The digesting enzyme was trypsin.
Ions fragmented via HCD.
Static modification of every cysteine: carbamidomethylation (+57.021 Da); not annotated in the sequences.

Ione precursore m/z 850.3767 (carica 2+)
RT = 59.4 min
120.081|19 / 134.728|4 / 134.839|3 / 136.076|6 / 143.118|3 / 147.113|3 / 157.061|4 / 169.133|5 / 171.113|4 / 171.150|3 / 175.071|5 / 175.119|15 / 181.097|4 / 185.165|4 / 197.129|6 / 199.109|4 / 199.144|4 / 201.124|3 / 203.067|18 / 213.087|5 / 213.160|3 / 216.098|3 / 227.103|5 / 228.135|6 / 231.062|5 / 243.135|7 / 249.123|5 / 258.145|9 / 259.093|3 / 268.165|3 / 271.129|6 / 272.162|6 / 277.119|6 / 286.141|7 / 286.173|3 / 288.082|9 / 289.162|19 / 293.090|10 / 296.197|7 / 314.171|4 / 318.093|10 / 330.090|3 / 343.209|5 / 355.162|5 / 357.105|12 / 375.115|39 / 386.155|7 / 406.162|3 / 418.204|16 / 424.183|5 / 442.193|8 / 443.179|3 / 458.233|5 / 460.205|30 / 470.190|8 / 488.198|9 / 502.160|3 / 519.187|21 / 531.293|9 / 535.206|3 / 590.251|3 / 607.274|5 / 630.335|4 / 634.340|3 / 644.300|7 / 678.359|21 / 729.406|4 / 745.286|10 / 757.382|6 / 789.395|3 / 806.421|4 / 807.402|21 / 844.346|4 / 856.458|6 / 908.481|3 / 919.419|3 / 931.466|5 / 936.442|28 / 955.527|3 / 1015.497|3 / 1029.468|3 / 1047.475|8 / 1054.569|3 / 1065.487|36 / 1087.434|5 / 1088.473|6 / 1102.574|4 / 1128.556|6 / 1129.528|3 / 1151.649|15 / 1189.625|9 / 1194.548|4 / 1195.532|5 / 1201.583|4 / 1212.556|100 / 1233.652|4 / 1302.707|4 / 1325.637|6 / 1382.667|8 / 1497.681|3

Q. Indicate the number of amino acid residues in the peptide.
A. 14 residues long.

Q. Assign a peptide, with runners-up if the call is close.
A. {"SDDGIFEEEFIENR": "secure"}

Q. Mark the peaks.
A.
120.081 → imm. F
143.118 → internal-GI-CO
171.113 → internal-GI
175.071 → a2
175.119 → y1
203.067 → b2
231.062 → internal-DD
243.135 → internal-IE
249.123 → internal-FE-CO
259.093 → internal-EE
277.119 → internal-FE
286.141 → internal-DGI
288.082 → internal-DDG
289.162 → y2
318.093 → b3
357.105 → b4-H2O
375.115 → b4
406.162 → internal-FEE
418.204 → y3
460.205 → a5
470.190 → b5-H2O
488.198 → b5
531.293 → y4
535.206 → internal-FEEE
678.359 → y5
789.395 → y6-H2O
807.402 → y6
919.419 → y7-NH3
936.442 → y7
1047.475 → y8-H2O
1065.487 → y8
1194.548 → y9-H2O
1195.532 → y9-NH3
1212.556 → y9
1325.637 → y10
1382.667 → y11
1497.681 → y12

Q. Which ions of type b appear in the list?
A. b2, b3, b4 and b5.